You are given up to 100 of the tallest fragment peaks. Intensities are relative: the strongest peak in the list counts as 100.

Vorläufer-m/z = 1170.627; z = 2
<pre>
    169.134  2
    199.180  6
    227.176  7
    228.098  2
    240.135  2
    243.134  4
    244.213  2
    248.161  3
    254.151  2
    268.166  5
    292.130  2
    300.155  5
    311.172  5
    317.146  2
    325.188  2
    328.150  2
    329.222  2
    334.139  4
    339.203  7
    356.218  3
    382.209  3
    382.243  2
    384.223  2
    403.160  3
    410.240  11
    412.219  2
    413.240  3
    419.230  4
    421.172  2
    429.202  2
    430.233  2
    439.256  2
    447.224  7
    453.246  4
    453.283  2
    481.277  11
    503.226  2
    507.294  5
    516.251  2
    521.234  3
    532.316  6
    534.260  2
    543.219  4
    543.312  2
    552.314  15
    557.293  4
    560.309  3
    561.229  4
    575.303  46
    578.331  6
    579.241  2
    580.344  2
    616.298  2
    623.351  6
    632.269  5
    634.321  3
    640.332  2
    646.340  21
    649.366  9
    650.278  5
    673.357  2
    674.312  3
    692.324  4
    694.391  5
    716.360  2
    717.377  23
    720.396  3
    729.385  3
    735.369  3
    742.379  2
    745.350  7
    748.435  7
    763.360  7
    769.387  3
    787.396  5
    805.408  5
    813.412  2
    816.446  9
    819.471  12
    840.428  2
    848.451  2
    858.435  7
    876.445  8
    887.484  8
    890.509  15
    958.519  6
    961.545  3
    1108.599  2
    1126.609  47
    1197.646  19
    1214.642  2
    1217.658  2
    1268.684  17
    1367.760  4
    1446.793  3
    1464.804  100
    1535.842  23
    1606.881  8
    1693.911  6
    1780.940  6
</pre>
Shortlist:
- LLEGFSSAAPVAAPAAAVAAPTETK [high, 99%]
Molecular formula: C105H170N26O34; Neutral mass: 2339.239 Da; Order not shown by the fragments: P14-A15, P21-E23, T24-K25
Peaks accounted for:
  248.16 y2
  575.30 y5
  646.34 y6
  717.38 y7
  816.45 y8
  887.48 y9
  958.52 y10
  1126.61 y12
  1197.65 y13
  1268.68 y14
  1367.76 y15
  1464.80 y16
  1535.84 y17
  1606.88 y18
  1693.91 y19
  1780.94 y20
  227.18 b2
  356.22 b3
  413.24 b4
  560.31 b5
  805.41 b8
  876.45 b9
  1214.64 b13
  557.29 y5-18
  1108.60 y12-18
  1446.79 y16-18
  716.36 b7-18
  787.40 b8-18
  858.44 b9-18
  199.18 a2
  532.32 a5
  848.45 a9
  240.14 internal AAP
  243.13 internal LE
  268.17 internal APV
  292.13 internal GFS
  300.16 internal LEG
  311.17 internal AAPA
  317.15 internal SSAA
  328.15 internal PTE
  334.14 internal EGF
  339.20 internal AAPV
  410.24 internal PAAAV
  421.17 internal EGFS
  447.22 internal LEGF
  481.28 internal PAAAVA
  507.29 internal PVAAPA

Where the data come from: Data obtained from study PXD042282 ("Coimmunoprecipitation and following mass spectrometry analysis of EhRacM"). Sample origin: Entamoeba histolytica HM-1:IMSS. Recorded for this sample: strain: HM-1:IMSS; material: trophozoites; genotype: empty vector (pEhEx-HA mock); treatment: DSP crosslinking; medium: BIS medium; extract: anti-HA co-immunoprecipitation eluate. The enzyme used for digestion was trypsin. What were the spectra measured on? Orbitrap Fusion Lumos.